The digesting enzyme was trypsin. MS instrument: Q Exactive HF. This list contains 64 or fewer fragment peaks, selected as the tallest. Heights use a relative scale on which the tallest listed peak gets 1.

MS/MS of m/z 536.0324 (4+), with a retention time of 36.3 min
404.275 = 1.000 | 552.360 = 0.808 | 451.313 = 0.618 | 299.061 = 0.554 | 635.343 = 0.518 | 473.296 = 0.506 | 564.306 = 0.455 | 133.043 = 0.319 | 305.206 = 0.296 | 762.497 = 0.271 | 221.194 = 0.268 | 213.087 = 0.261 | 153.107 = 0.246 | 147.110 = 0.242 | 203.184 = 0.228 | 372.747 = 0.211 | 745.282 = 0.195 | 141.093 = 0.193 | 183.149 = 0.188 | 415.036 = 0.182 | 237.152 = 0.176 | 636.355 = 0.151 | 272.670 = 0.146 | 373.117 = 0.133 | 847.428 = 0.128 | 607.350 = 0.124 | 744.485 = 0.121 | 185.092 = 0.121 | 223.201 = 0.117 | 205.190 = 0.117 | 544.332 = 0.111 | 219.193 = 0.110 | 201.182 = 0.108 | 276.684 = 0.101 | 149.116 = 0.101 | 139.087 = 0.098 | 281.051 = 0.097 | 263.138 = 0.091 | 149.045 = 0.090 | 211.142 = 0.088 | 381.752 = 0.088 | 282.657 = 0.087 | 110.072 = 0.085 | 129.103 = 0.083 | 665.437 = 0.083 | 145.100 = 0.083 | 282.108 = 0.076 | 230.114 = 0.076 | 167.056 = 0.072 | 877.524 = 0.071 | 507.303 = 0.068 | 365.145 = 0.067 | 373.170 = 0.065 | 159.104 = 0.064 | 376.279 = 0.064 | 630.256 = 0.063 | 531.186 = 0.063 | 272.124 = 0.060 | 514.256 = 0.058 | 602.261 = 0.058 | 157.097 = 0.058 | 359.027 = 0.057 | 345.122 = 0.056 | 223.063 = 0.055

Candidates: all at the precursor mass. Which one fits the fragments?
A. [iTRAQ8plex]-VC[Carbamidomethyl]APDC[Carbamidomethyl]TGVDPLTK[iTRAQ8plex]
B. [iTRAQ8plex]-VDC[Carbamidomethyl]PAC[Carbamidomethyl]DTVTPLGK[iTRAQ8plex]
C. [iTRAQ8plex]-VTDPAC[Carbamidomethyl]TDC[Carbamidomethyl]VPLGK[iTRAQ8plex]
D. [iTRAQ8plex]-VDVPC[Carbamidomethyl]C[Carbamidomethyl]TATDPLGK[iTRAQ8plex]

A: [iTRAQ8plex]-VC[Carbamidomethyl]APDC[Carbamidomethyl]TGVDPLTK[iTRAQ8plex].

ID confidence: near certain, 99%
Fragment annotation: 451.31: y1, 552.36: y2, 276.68: y2^2, 665.44: y3, 762.50: y4, 381.75: y4^2, 877.52: y5, 404.28: b1, 564.31: b2, 635.34: b3, 847.43: b5, 744.49: y4-H2O, 372.75: y4-H2O^2, 376.28: a1, 607.35: a3, 129.10: internal GV-CO, 157.10: internal GV, 183.15: internal PL-CO, 185.09: internal PD-CO, 211.14: internal PL, 213.09: internal PD, 272.12: internal GVD, 373.12: internal PDC[Carbamidomethyl], 373.17: internal TGVD, 531.19: internal PDC[Carbamidomethyl]TG, 133.04: Imm-C(cam)